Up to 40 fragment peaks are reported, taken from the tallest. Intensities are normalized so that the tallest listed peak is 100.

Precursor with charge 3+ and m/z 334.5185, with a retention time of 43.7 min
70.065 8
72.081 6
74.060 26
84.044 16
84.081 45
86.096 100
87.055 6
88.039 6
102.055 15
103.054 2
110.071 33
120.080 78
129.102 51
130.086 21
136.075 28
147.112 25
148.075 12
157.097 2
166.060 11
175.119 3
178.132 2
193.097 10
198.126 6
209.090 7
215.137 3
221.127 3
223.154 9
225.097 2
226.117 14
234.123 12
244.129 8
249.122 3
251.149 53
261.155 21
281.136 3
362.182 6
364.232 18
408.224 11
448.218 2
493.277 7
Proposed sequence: IHLETFNK
Chance of being right: 99%
Modified residues: none | Formula: C46H72N12O13 | Theoretical neutral mass: 1000.5342 Da | Protein: 5-demethoxyubiquinone hydroxylase, mitochondrial (MEDL_43055, A0A8S3T9P7) | Protein positions: 54-61 | Protein's organism: Mytilus edulis | Precursor neutral mass: 1000.534 Da | Residues whose order the peaks leave open: I1-H2
Assigned peaks:
y1^2+: 74.060
imm E-H2O: 84.044
imm K-NH3: 84.081
imm L/I: 86.096
imm N: 87.055
imm E: 102.055
imm H: 110.071
imm F: 120.080
y1-H2O: 129.102
y1-NH3: 130.086
y1: 147.112
internal TF-CO: 221.127
a2: 223.154
y2-NH3: 244.129
internal TF: 249.122
b2: 251.149
y2: 261.155
b3: 364.232
y3: 408.224
b4: 493.277

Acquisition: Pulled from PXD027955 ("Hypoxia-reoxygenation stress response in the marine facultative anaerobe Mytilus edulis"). The sample analysed here came from Mytilus edulis. Recorded for this sample: material: digestive gland mitochondria; extract: phosphoprotein enrichment; treatment: normoxic control. Proteolytic enzyme: trypsin. Spectrometer: Q Exactive.